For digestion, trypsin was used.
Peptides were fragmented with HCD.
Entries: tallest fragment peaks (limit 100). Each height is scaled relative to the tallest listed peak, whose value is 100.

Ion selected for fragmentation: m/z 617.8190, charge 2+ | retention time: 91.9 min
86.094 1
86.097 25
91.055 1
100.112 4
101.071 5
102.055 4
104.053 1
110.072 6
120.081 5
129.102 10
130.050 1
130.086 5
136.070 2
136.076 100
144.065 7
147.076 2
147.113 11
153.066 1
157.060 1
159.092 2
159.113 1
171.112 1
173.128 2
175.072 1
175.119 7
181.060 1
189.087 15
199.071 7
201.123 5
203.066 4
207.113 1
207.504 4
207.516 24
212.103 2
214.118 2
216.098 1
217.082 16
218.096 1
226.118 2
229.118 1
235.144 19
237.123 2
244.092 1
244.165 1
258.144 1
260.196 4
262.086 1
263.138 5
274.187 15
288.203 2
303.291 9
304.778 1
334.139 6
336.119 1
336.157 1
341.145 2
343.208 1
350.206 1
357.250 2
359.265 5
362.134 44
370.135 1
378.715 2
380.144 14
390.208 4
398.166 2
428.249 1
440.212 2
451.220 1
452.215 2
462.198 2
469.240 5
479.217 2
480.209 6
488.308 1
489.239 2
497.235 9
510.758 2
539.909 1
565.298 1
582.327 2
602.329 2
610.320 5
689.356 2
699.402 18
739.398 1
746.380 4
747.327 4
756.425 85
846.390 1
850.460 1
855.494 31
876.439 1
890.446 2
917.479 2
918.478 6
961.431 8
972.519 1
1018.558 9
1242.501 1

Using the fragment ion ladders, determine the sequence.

A precursor at m/z 617.8190 with charge 2+ means a neutral mass of 1233.623 Da.

y series (read from the C-terminus; start 19.018, water plus a proton):
y1 147.113: +128.095 = K
y2 260.196: +113.083 = L/I
y3 359.265: +99.069 = V
y4 488.308: +129.043 = E
y6 699.402: +211.094 = a gap (could be N + P, in either order)
y7 756.425: +57.023 = G
y8 855.494: +99.069 = V
y9 1018.558: +163.064 = Y
Intact peptide (MH+) less the final y ion: 216.07 = a gap (could be D + T, or E + S, in either order)

b ladder, starting at 1.007 for a proton, read from the N-terminus:
b2 217.082: +216.075 = a gap (could be D + T, or E + S, in either order)
b3 380.144: +163.062 = Y
b4 479.217: +99.073 = V
b? 747.327: +268.110 = a gap (could be H + M, in either order)

The steps fix {216.075}YVG{211.094}EVLK, where a mass stands for residues that they leave open. Each L may be isoleucine.

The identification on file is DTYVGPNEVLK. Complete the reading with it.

- DT: calculated 216.075, observed 216.075
- PN: calculated 211.096, observed 211.094
Whole peptide: calculated 1233.624 Da, measured 1233.623.

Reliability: firm
Peaks accounted for:
86.097  imm(L/I)
102.055  imm(E)
129.102  y1-18
130.086  y1-17
136.076  imm(Y)
147.113  y1
189.087  a2
199.071  b2-18
201.123  int(EV-28)
212.103  int(PN)
216.098  int(NE-28)
217.082  b2
229.118  int(EV)
235.144  int(YV-28)
244.092  int(NE)
260.196  y2
263.138  int(YV)
341.145  int(PNE)
350.206  y6^2
359.265  y3
362.134  b3-18
378.715  y7^2
380.144  b3
398.166  int(GPNE)
428.249  y8^2
440.212  int(PNEV)
451.220  a4
479.217  b4
488.308  y4
699.402  y6
739.398  y7-17
747.327  b7
756.425  y7
855.494  y8
1018.558  y9